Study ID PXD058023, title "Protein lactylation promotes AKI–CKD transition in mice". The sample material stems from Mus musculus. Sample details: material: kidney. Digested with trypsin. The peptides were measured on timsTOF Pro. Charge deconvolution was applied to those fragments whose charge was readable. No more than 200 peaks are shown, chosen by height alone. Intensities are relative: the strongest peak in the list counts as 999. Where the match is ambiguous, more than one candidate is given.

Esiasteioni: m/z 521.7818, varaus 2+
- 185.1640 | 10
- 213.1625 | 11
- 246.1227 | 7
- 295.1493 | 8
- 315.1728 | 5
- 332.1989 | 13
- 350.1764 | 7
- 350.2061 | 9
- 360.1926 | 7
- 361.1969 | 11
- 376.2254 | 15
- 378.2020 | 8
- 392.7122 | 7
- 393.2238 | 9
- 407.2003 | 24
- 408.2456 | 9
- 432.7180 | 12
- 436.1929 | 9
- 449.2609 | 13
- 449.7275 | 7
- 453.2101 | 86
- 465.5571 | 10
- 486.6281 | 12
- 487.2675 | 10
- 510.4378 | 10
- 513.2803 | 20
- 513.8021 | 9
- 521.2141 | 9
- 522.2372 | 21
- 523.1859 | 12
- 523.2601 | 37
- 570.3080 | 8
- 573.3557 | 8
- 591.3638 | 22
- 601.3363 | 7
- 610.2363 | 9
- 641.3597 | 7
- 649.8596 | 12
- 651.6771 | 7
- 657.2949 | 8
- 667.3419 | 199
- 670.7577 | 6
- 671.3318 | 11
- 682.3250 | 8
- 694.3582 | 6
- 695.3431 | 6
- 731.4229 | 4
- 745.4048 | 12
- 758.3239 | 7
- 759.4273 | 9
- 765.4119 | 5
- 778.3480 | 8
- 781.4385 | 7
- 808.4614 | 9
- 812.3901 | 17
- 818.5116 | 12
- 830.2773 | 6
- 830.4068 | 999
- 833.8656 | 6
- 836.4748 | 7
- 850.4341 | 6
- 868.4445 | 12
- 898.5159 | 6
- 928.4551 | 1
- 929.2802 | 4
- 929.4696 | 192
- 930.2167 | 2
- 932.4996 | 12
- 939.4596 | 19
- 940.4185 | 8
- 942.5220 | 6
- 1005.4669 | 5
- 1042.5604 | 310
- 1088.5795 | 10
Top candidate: LVYK(hib)YDR
Confidence: highly likely
Modified residues: hydroxyisobutyrylation on K4
Calculated monoisotopic mass: 1041.5495 Da
Source protein: Elongator complex protein 1 (Elp1, Q7TT37)
Taxon: Mus musculus
Precursor neutral mass: 1041.549 Da
What each peak is: 830.4068 -> y5; 1042.5604 -> prec; 667.3419 -> y4; 929.4696 -> y6; 453.2101 -> y3; 407.2003 -> y5-NH3^2; 812.3901 -> y5-H2O; 376.2254 -> b3; 868.4445 -> b6; 213.1625 -> b2; 185.1640 -> a2; 350.2061 -> int YK(hib)-CO; 378.2020 -> int YK(hib); 850.4341 -> b6-H2O